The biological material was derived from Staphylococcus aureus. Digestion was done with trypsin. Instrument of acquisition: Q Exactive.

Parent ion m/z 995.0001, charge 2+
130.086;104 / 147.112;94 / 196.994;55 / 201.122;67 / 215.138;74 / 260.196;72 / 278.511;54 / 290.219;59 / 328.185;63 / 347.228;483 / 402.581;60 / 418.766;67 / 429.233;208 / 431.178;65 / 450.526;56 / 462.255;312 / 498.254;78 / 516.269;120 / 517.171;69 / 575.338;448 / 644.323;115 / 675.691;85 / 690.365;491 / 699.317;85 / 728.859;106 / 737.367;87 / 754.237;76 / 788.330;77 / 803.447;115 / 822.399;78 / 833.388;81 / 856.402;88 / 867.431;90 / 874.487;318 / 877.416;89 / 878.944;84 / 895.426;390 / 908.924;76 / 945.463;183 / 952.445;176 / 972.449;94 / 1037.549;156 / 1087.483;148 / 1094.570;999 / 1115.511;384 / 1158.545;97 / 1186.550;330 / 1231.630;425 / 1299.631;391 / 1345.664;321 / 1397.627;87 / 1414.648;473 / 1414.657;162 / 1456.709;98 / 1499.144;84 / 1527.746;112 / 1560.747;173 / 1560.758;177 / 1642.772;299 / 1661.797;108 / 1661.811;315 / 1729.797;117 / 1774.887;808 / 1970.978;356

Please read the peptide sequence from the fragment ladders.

A neutral mass of 1987.986 Da follows from the precursor at m/z 995.0001 with charge 2+.

y series, read from the C-terminus, beginning at water plus a proton (19.018):
y1 147.112: +128.094 = K
y2 260.196: +113.084 = L/I
y3 347.228: +87.032 = S
y4 462.255: +115.027 = D
y5 575.338: +113.083 = L/I
y6 690.365: +115.027 = D
y7 803.447: +113.082 = L/I
y8 874.487: +71.040 = A
y9 1037.549: +163.062 = Y
y10 1094.570: +57.021 = G
y11 1231.630: +137.060 = H
y12 1345.664: +114.034 = N
y14 1560.758: +215.094 = a gap that may be N + T, or Q + S (this step gives no order)
y15 1661.811: +101.053 = T
y16 1774.887: +113.076 = L/I
MH+ minus the last y ion: 214.11 = a gap that may be D + V (this step gives no order)

b series read N-terminus first; origin at a proton (1.007):
b ion 328.185: +327.178 = unidentified residues
b ion 429.233: +101.048 = T
b ion 516.269: +87.036 = S
b ion 644.323: +128.054 = Q
b ion 895.426: +251.103 = a gap that may be H + N (this step gives no order)
b ion 952.445: +57.019 = G
b ion 1115.511: +163.066 = Y
b ion 1186.550: +71.039 = A
b ion 1299.631: +113.081 = L/I
b ion 1414.657: +115.026 = D
b ion 1527.746: +113.089 = L/I
b ion 1642.772: +115.026 = D
b ion 1729.797: +87.025 = S
The whole peptide (MH+ - H2O) lies 241.19 above the last b ion, matching a gap that may be K + L/I (this step gives no order)

Putting the steps together: (214.11 Da)LTSQNHGYALDLDSLK. This is not a full sequence. L stands for leucine or isoleucine, which have the same mass.

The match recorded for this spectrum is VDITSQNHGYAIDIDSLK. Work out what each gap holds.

Gap 214.11 -> VD (214.095)
Calculated mass 1987.985 Da; observed 1987.986 Da.

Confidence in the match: 0.99
Interpreted peaks: y10 (1094.570), y16 (1774.887), y6 (690.365), y3 (347.228), y5 (575.338), y11 (1231.630), b12 (1299.631), b8 (895.426), b10 (1115.511), b11 (1186.550), y12 (1345.664), y8 (874.487), y15 (1661.811), y4 (462.255), b15 (1642.772), b4 (429.233), y17²⁺ (945.463), y14 (1560.758), b9 (952.445), b13 (1414.657), y9 (1037.549), b5 (516.269), b16 (1729.797), b6 (644.323), y7 (803.447), b14 (1527.746), y13-NH3²⁺ (728.859), y1-NH3 (130.086), y13-NH3 (1456.709), a11 (1158.545), y1 (147.112), a8 (867.431), b8-H2O (877.416), b16-H2O²⁺ (856.402), y13²⁺ (737.367), b13-NH3 (1397.627), b13-NH3²⁺ (699.317), y16-H2O²⁺ (878.944), b5-H2O (498.254), y15-H2O²⁺ (822.399), int. IT (215.138), y2 (260.196), int. SL (201.122), int. DIDS (431.178), b3 (328.185)